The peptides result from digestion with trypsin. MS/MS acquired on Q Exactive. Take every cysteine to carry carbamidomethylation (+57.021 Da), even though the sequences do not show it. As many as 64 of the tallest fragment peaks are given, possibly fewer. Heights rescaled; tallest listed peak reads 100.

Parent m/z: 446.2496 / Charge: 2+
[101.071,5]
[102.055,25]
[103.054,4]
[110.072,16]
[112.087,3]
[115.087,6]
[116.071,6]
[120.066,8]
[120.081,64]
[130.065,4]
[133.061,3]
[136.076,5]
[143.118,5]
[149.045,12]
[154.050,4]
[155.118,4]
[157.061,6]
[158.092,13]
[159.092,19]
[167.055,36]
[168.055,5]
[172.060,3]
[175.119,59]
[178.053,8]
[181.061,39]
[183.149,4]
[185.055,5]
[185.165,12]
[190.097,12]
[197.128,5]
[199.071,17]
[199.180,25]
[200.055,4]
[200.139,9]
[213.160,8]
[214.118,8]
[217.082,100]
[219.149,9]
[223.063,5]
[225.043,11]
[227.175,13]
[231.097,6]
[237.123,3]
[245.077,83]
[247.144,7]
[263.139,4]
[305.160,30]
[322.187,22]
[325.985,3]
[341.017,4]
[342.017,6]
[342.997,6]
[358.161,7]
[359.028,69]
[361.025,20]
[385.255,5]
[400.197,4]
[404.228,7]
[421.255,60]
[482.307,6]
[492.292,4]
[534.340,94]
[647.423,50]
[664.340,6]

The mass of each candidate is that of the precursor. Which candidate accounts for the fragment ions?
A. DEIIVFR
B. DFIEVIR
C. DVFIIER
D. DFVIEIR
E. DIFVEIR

A (DEIIVFR). Matches (b and y ions) = 7 for A, 1 for B, 1 for C, 1 for D and 1 for E.

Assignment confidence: confident, 99%
Identified fragments: a2 at 217.08, y4 at 534.34, b2 at 245.08, imm. F at 120.08, y3 at 421.26, y1 at 175.12, y5 at 647.42, y2-17 at 305.16, imm. E at 102.06, int. II-28 at 199.18, y2 at 322.19, y1-17 at 158.09, int. II at 227.18, int. IV-28 at 185.17, int. VF-28 at 219.15, int. IV at 213.16, b3 at 358.16, y3-17 at 404.23, int. VF at 247.14, imm. R-17 at 112.09